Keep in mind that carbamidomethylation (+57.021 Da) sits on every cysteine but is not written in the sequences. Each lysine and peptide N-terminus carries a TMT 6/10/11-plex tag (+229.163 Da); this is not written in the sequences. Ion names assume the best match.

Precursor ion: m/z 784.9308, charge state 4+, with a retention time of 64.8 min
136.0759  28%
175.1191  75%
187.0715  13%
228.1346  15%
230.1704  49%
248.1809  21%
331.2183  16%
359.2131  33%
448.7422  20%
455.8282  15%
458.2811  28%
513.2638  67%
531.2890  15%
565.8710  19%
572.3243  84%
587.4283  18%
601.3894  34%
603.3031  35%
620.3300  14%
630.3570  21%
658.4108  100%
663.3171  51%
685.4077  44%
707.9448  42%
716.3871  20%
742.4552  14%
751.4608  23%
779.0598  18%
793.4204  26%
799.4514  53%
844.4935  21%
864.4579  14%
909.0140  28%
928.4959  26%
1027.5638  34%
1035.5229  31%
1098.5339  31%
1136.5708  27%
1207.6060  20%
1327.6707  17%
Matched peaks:
175.1191,y1
531.2890,y4
630.3570,y5
793.4204,y6
864.4579,y7
1035.5229,y9
1136.5708,y10
1207.6060,y11
587.4283,b1
455.8282,b4^2
565.8710,b6^2
601.3894,b7^2
658.4108,b8^2
707.9448,b9^2
751.4608,b10^2
844.4935,b12^2
909.0140,b13^2
742.4552,b10-18^2
187.0715,internal EG
228.1346,internal QV
136.0759,imm Y
230.1704,whole tag
Match: KPLIYGANVSEGELATGNAYVEQVR
P(correct): 0.99
Other possibilities: none
Chemical formula: C134[13C]8H228N34[15N]2O43
Mass error: -0.9 ppm
Bond coverage: 17 of 24
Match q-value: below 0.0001
Protein: Ribosome-binding ATPase YchF (ychF, Q31QT3)
Location: 199-223
Organism: Synechococcus elongatus
Precursor neutral mass: 3135.694 Da
Order not fixed by the main ion series: P2-I4, Y5-G6, E11-G12, G17-N18, E22-V24
Likely also present: EVNINLDNADEYIGMTRR (3+, m/z 784.73): y2 331.2183, b2 458.2811, b3 572.3243, y5 620.3300, b4 685.4077, b5 799.4514, b7 1027.5638, b10 1327.6707

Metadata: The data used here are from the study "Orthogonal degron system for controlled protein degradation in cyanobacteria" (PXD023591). The sample was taken from Synechococcus elongatus PCC 7942 = FACHB-805. The study installs and optimizes an orthogonal degron system for inducible, controlled protein degradation in the cyanobacterium Synechococcus elongatus PCC 7942. Proteome-wide effects were assessed by TMT-labelled quantitative proteomics comparing uninduced cultures with cultures induced for 2 h and 4 h, three replicates each, all multiplexed in one run. Sample conditions: strain: PCC 7942; method: TMT labelling, nanoLC-MS/MS Q Exactive HF-X, HCD DDA; mixed conditions: uninduced, 2 h induced, 4 h induced degron system (3 replicates each). Cleaved with trypsin.